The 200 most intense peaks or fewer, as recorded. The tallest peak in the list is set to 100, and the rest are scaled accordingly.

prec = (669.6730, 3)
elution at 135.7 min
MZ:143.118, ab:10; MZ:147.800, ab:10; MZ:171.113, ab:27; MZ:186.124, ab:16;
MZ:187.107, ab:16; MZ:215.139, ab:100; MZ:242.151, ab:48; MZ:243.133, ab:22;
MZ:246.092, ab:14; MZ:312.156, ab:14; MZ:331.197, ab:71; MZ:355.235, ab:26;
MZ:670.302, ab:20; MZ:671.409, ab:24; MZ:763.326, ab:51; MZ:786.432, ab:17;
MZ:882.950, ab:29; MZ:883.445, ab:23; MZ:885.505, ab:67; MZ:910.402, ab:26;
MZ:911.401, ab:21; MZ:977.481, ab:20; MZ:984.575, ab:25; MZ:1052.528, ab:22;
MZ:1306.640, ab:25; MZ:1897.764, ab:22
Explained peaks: a2 (215.139), y3 (331.197), y7 (763.326), y17^2 (882.950), y8 (910.402), y12 (1306.640), y17^2 iso1 (883.445), b2 (243.133), y8 iso1 (911.401), int. SV (187.107), int. GK (186.124), b3-H2O (312.156)
Candidate: EISVSGKPVTVFGEMDPSK
Probability correct: 0.90
Competing matches: none
Mods: none; Molecular formula: C88H143N21O30S; Precursor mass error: -2.9 ppm; Bond coverage: 5 of 18; From protein: glyceraldehyde-3-phosphate dehydrogenase (phosphorylating) (THAPSDRAFT_28239, B8C246); Observed mass: 2005.997 Da; Residues the ladder does not order: E1-I2, S3-K7, P8-V11, G13-D16, P17-K19

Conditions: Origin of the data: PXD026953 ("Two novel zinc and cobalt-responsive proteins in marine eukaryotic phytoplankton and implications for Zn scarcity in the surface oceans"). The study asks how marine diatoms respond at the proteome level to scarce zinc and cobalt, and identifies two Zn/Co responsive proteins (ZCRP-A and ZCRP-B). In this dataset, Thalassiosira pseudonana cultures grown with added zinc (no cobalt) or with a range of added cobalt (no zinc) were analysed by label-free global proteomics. Recorded for this sample: organism: Thalassiosira pseudonana; strain: CCMP1335; material: whole cells; treatment: zinc added (no cobalt); time: log phase; medium: EDTA-buffered trace metal seawater medium. Proteins were digested with trypsin. Instrument | Q Exactive.